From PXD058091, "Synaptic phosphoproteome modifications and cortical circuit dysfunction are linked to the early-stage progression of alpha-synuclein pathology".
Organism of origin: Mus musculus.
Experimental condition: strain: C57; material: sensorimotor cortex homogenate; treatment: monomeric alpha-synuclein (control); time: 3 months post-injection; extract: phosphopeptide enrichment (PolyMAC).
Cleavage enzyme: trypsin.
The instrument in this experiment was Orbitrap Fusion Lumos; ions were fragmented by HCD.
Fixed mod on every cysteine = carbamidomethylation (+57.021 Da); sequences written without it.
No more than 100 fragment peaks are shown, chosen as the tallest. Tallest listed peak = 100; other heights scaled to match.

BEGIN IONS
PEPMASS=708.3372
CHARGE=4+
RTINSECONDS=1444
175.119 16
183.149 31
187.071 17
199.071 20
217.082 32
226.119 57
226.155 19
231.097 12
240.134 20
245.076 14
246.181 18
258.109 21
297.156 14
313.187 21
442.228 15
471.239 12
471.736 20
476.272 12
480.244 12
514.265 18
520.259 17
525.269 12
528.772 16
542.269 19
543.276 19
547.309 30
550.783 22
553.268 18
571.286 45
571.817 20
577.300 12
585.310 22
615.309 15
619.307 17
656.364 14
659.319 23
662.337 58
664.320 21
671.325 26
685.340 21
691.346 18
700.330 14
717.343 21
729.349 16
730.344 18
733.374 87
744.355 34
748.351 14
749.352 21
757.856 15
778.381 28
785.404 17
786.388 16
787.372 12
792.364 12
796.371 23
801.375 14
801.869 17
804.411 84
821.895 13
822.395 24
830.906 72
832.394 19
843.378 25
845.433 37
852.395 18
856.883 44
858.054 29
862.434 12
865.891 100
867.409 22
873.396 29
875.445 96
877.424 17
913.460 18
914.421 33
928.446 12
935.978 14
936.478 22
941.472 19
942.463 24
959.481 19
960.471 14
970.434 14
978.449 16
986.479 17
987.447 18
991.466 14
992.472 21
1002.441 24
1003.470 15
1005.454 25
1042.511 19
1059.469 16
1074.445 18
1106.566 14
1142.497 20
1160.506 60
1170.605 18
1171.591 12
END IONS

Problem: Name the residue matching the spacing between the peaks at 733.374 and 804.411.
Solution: Subtraction gives 71.037, which matches the residue mass of alanine (A) (71.037).

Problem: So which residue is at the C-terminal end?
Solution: It is lysine (K).

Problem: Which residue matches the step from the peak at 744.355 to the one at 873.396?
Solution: It works out to 129.041, which fits glutamate (E) (residue mass 129.043).

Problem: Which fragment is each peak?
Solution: 246.181 is y2; 476.272 is y4; 547.309 is y5; 662.337 is y6; 733.374 is y7; 804.411 is y8; 875.445 is y9; 550.783 is y11(2+); 525.269 is y15(3+); 514.265 is b6; 615.309 is b7; 744.355 is b8; 873.396 is b9; 1002.441 is b10; 1059.469 is b11; 1160.506 is b12; 757.856 is b15(2+); 801.375 is b16(2+); 865.891 is b17(2+); 914.421 is b18(2+); 978.449 is b19(2+); 986.479 is y10-NH3; 542.269 is y11-NH3(2+); 778.381 is y15-H2O(2+); 877.424 is y17-H2O(2+); 792.364 is b16-H2O(2+); 856.883 is b17-H2O(2+); 1005.454 is b20-NH3(2+); 187.071 is EG internal; 199.071 is ES-H2O internal; 217.082 is ES internal; 226.119 is PQ internal; 226.155 is PK internal; 231.097 is TE internal; 258.109 is AEG internal; 297.156 is PQA internal; 442.228 is PKES internal

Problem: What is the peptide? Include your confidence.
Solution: KAEGAGTEEEGTPKESEPQAAADATEVK
Confidence: 0.99

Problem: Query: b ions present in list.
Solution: b6, b7, b8, b9, b10, b11, b12, b15, b16, b17, b18 and b19.

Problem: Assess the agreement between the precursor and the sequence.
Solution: Using the theoretical m/z of 708.3361, one obtains an error of +1.6 ppm.